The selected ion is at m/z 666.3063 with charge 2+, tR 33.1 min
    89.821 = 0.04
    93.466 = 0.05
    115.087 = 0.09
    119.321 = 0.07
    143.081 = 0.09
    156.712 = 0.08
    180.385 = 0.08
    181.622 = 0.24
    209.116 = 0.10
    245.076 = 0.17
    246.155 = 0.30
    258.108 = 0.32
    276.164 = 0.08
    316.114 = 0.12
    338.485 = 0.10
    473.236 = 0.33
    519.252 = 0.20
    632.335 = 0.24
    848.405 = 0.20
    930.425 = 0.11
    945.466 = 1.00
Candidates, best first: {"AADEPSEISADAR": "99%"}
Chemical formula: C53H86N16O24; Precursor error: -1.5 ppm; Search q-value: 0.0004; Observed mass: 1330.598 Da; Specificity: one end was not made by the enzyme; Stretches of unproven order: S6-E7, S9-D11, A12-R13
Assigned peaks: a2 at 115.087 | b2 at 143.081 | int. DE at 245.076 | y2 at 246.155 | b3 at 258.108 | int. ADE at 316.114 | y9++ at 473.236 | y5 at 519.252 | y6 at 632.335 | y8 at 848.405 | y9 at 945.466

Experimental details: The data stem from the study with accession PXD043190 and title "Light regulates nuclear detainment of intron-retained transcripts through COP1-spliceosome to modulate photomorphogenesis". Biological source: Arabidopsis thaliana. Experimental condition: genotype: DCS1 overexpression (YFP tag); treatment: immunoprecipitation bait DCS1 (YFP tag). Protease used: trypsin. MS instrument: Orbitrap Fusion | fragmentation: HCD.